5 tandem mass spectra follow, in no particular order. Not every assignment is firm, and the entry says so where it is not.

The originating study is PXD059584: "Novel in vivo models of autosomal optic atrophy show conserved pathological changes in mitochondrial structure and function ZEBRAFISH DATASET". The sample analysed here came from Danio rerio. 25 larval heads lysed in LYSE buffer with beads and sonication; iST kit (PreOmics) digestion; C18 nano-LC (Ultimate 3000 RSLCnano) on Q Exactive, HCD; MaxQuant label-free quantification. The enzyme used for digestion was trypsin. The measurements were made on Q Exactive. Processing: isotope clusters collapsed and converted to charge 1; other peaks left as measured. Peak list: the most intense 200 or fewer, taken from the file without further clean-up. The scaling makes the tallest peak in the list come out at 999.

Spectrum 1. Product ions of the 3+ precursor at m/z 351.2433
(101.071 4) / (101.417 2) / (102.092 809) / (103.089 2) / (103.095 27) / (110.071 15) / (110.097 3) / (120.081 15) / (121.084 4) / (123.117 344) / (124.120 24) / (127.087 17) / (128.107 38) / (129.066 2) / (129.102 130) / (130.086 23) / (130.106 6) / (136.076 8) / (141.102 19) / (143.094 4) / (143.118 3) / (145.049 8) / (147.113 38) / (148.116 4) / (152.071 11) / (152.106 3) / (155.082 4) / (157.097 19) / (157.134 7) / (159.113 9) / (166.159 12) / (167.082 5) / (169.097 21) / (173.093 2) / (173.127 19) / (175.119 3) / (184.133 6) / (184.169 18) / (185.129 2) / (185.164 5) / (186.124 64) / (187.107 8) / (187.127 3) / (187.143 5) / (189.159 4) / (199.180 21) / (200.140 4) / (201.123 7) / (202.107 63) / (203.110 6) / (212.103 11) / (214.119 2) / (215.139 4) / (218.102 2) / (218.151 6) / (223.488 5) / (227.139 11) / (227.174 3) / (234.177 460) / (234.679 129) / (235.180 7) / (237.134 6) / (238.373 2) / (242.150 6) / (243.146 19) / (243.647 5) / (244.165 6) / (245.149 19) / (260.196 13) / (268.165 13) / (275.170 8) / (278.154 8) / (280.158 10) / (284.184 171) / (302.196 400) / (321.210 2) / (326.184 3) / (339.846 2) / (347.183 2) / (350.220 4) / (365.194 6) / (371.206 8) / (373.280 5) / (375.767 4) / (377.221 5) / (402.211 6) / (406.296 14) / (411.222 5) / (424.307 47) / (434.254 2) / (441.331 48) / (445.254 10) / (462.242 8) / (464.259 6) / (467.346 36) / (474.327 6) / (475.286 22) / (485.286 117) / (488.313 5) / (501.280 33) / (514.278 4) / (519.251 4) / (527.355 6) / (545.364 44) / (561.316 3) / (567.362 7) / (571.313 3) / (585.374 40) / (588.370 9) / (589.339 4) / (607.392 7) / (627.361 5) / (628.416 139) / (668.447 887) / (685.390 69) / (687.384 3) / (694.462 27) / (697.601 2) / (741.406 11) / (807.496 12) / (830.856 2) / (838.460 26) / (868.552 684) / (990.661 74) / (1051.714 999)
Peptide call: no reliable match

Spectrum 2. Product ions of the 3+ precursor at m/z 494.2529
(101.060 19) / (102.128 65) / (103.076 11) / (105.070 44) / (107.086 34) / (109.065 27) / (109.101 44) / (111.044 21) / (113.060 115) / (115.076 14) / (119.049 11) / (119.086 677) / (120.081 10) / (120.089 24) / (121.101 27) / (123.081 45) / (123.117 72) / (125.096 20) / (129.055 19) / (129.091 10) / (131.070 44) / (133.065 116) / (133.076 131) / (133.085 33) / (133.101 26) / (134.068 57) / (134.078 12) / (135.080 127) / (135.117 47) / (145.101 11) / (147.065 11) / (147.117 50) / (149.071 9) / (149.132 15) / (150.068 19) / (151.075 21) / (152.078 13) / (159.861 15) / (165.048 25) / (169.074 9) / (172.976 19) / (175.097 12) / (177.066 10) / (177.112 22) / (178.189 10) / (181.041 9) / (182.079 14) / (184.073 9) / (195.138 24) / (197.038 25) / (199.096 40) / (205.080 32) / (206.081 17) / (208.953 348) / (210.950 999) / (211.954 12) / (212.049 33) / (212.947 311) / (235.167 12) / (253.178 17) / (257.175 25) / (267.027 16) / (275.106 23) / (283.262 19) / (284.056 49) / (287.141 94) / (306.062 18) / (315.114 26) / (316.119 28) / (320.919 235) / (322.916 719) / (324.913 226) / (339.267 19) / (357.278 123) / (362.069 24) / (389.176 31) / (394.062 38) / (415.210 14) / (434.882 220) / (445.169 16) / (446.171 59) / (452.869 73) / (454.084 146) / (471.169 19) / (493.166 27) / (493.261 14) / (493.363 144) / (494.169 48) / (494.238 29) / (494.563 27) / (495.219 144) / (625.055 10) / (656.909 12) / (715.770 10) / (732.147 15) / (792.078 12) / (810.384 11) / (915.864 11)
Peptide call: not identified

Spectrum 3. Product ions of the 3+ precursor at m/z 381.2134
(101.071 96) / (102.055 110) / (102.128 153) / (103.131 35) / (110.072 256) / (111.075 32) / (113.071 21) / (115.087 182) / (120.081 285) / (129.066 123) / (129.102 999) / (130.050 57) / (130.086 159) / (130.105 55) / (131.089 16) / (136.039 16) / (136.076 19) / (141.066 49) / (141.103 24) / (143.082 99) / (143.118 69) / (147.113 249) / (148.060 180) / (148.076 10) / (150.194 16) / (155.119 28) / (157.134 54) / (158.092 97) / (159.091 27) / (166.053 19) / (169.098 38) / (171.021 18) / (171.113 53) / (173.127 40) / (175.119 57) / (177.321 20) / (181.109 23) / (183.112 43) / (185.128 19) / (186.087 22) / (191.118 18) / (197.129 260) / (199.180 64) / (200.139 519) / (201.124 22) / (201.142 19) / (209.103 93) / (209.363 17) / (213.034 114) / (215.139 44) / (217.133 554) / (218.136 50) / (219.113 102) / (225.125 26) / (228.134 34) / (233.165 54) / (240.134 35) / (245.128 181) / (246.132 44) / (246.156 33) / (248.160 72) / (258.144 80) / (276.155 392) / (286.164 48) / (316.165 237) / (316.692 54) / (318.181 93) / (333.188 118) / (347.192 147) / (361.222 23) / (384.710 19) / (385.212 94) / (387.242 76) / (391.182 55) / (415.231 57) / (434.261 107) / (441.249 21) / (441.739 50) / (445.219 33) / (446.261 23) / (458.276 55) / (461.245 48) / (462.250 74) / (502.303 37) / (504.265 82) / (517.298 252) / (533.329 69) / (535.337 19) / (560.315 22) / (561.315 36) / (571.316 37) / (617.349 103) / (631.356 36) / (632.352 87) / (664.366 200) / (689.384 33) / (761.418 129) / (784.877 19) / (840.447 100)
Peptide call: none found

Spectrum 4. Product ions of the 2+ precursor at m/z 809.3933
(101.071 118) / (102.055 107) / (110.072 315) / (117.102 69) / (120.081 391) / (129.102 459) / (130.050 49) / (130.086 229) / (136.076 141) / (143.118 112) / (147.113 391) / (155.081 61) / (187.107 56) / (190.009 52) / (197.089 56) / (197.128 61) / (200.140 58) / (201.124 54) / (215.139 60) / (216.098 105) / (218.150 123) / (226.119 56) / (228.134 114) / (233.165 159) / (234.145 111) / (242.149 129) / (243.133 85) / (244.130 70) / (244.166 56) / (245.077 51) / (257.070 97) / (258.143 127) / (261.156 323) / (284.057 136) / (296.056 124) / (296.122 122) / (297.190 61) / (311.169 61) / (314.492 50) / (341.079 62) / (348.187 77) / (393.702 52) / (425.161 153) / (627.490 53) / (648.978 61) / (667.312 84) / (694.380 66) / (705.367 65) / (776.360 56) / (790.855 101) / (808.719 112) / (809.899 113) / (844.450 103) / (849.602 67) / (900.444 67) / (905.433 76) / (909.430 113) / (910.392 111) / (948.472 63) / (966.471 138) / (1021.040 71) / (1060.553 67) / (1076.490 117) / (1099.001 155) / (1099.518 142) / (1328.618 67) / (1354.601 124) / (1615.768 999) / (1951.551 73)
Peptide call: no peptide assigned

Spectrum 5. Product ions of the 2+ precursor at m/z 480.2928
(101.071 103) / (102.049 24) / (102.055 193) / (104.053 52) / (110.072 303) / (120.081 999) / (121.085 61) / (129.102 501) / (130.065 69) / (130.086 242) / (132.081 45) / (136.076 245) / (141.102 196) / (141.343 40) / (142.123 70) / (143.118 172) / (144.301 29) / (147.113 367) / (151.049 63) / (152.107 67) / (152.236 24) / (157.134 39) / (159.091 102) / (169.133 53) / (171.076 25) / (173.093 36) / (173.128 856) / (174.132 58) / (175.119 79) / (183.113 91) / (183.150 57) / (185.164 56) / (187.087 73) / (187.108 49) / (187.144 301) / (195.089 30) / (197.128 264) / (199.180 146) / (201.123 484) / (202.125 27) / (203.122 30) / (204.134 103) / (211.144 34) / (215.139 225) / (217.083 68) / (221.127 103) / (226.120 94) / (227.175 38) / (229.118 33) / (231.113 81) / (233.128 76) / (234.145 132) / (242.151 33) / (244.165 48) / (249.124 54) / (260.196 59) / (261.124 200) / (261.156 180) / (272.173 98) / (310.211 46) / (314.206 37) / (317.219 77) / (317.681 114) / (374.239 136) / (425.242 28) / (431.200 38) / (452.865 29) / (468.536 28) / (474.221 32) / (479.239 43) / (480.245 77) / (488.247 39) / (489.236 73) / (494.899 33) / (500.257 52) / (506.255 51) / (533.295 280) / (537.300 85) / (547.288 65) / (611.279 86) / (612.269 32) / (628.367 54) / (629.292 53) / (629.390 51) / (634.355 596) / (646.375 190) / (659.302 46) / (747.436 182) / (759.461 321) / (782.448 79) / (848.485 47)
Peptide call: SLLISELGK [likely]; alternatively VTILITDGK [long shot]; alternatively ISILITDGK [long shot]
The fragments do not clearly separate these candidates.
Fragment ions (top candidate):
| m/z | ion |
|---|---|
| 147.113 | y1 |
| 204.134 | y2 |
| 317.219 | y3 |
| 533.295 | y5 |
| 646.375 | y6 |
| 759.461 | y7 |
| 201.123 | b2 |
| 314.206 | b3 |
| 129.102 | y1-H2O |
| 130.086 | y1-NH3 |
| 187.108 | y2-NH3 |
| 628.367 | y6-H2O |
| 183.113 | b2-H2O |
| 173.128 | a2 |
| 102.055 | imm E |
| 174.132 | a2 iso1 |
| 202.125 | b2 iso1 |